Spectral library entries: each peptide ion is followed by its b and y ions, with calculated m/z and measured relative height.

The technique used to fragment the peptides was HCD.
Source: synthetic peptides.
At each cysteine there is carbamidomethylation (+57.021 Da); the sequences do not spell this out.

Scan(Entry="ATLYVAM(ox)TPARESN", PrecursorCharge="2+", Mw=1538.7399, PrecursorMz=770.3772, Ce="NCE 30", data={
    173.092: (1200, "b2"),
    286.176: (1801, "b3"),
    449.239: (2600, "b4"),
    505.237: (300, "y4"),
    546.261: (200, "y10²⁺"),
    548.308: (800, "b5"),
    619.345: (1000, "b6"),
    627.793: (500, "y11²⁺"),
    673.326: (1899, "y6"),
    684.335: (200, "y12²⁺"),
    766.380: (400, "b7"),
    774.374: (10000, "y7"),
    921.409: (3701, "y8"),
    992.447: (8999, "y9"),
    1091.515: (4199, "y10"),
    1254.578: (1801, "y11"),
    1320.662: (300, "b12"),
    1367.662: (300, "y12")
})

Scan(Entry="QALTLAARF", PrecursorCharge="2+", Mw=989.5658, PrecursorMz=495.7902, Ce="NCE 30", data={
    166.086: (200, "y1"),
    200.103: (2600, "b2"),
    289.176: (200, "y5²⁺"),
    313.187: (1899, "b3"),
    322.187: (600, "y2"),
    339.700: (300, "y6²⁺"),
    393.224: (2600, "y3"),
    413.251: (1801, "b8²⁺"),
    414.235: (300, "b4"),
    464.262: (10000, "y4"),
    577.346: (7002, "y5"),
    678.393: (8799, "y6"),
    791.477: (6899, "y7"),
    862.515: (1200, "y8")
})

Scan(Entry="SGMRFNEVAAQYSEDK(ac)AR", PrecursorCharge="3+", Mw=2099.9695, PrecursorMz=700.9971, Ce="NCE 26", data={
    246.156: (400, "y2"),
    374.185: (600, "y6²⁺"),
    411.682: (1700, "b7²⁺"),
    416.262: (900, "y3"),
    461.216: (2300, "b8²⁺"),
    496.735: (3999, "b9²⁺"),
    519.746: (500, "y8²⁺"),
    531.289: (2100, "y4"),
    532.253: (2400, "b10²⁺"),
    596.282: (1899, "b11²⁺"),
    660.331: (2900, "y5"),
    677.814: (900, "b12²⁺"),
    747.363: (10000, "y6"),
    822.356: (4099, "b7"),
    910.427: (10000, "y7"),
    921.425: (3601, "b8"),
    992.462: (4700, "b9"),
    1038.485: (3201, "y8"),
    1063.499: (3701, "b10"),
    1109.522: (1801, "y9"),
    1180.559: (1801, "y10"),
    1191.557: (3201, "b11")
})

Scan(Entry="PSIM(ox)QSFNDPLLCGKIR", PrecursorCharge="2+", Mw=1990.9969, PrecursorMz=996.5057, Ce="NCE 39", data={
    175.119: (1700, "y1"),
    185.092: (1700, "b2"),
    288.203: (500, "y2"),
    298.176: (700, "b3"),
    445.212: (400, "b4"),
    473.319: (700, "y4"),
    633.350: (800, "y5"),
    746.434: (600, "y6"),
    956.571: (10000, "y8"),
    1071.598: (400, "y9"),
    1185.641: (800, "y10"),
    1332.709: (900, "y11"),
    1419.741: (900, "y12")
})

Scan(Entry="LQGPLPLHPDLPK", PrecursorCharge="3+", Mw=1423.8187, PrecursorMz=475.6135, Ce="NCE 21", data={
    242.150: (2600, "b2"),
    244.166: (200, "y2"),
    299.171: (300, "b3"),
    353.698: (100, "y6²⁺"),
    357.250: (200, "y3"),
    428.756: (100, "b8²⁺"),
    458.766: (1000, "y8²⁺"),
    515.308: (200, "y9²⁺"),
    563.835: (500, "y10²⁺"),
    569.329: (500, "y5"),
    592.345: (10000, "y11²⁺"),
    656.375: (500, "y12²⁺"),
    916.525: (600, "y8")
})

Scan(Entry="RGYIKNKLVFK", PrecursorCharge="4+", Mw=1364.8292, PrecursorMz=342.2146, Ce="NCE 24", data={
    147.113: (3899, "y1"),
    197.128: (400, "y3²⁺"),
    214.130: (1600, "b2"),
    253.670: (1300, "y4²⁺"),
    287.508: (500, "b7³⁺"),
    292.860: (300, "y7³⁺"),
    294.181: (8501, "y2"),
    325.203: (4600, "b8³⁺"),
    330.555: (600, "y8³⁺"),
    358.226: (800, "b9³⁺"),
    366.711: (1300, "b6²⁺"),
    374.739: (1400, "y6²⁺"),
    377.193: (9702, "b3"),
    393.250: (8501, "y3"),
    407.249: (200, "b10³⁺"),
    430.759: (10000, "b7²⁺"),
    438.787: (5000, "y7²⁺"),
    487.301: (2400, "b8²⁺"),
    490.277: (3301, "b4"),
    495.329: (900, "y8²⁺"),
    506.334: (1300, "y4"),
    536.835: (1700, "b9²⁺"),
    605.371: (100, "y10²⁺"),
    618.372: (1899, "b5"),
    634.429: (500, "y5"),
    732.415: (1200, "b6"),
    748.472: (900, "y6")
})